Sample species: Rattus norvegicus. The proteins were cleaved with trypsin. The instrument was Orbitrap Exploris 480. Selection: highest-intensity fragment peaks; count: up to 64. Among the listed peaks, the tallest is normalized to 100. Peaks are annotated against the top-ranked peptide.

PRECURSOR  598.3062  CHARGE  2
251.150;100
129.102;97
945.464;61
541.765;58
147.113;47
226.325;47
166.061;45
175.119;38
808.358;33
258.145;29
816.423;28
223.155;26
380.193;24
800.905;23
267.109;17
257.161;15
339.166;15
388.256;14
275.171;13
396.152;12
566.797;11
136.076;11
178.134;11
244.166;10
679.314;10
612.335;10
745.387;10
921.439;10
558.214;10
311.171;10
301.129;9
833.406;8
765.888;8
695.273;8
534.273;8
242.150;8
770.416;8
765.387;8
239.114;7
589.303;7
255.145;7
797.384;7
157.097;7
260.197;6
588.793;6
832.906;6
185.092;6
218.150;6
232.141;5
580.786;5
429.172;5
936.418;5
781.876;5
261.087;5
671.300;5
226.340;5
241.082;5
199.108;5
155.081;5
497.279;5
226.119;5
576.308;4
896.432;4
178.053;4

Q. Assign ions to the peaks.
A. 129.102 (y1-18), 147.113 (y1), 223.155 (a2), 239.114 (int HE-28), 242.150 (int LQ), 251.150 (b2), 257.161 (y2-18), 258.145 (y2-17), 267.109 (int HE), 275.171 (y2), 380.193 (b3), 388.256 (y3), 429.172 (int EANN), 541.765 (y9^2+), 589.303 (precursor-18^2+), 679.314 (b6), 745.387 (y6), 808.358 (b7), 816.423 (y7), 921.439 (b8), 945.464 (y8)

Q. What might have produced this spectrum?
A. LHEANNELQK (confidence 0.99)

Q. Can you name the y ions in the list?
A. y1, y2, y3, y6, y7, y8 and y9.